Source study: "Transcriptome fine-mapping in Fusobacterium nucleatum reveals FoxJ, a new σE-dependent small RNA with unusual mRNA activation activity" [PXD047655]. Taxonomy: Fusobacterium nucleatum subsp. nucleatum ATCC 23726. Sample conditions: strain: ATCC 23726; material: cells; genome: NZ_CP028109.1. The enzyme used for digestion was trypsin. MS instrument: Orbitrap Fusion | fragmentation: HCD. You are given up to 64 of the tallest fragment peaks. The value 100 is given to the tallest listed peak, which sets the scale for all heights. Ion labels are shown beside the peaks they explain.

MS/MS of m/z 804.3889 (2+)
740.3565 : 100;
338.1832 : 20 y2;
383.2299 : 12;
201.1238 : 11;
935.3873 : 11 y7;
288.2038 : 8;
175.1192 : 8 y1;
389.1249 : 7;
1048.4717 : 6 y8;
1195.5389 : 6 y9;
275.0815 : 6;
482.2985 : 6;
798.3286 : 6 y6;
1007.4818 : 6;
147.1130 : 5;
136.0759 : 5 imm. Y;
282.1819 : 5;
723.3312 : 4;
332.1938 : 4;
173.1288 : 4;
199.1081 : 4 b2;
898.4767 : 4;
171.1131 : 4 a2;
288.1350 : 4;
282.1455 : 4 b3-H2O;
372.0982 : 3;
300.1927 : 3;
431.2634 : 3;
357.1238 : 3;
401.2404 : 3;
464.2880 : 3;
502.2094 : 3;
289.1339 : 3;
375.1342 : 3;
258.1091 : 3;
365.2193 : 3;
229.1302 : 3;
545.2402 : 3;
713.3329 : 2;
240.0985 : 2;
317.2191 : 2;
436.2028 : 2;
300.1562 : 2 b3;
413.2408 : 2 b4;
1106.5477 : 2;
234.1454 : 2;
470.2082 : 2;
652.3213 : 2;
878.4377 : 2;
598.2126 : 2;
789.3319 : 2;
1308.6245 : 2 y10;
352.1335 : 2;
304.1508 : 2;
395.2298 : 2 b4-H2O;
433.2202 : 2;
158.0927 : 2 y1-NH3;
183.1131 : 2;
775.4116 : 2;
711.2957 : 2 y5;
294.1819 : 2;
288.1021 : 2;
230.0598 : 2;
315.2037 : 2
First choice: TPTLFIHSEEDYR
How sure: high, 99%
Error: +0.3 ppm
Explained intensity: 24%
Cleavages seen: 9 of 12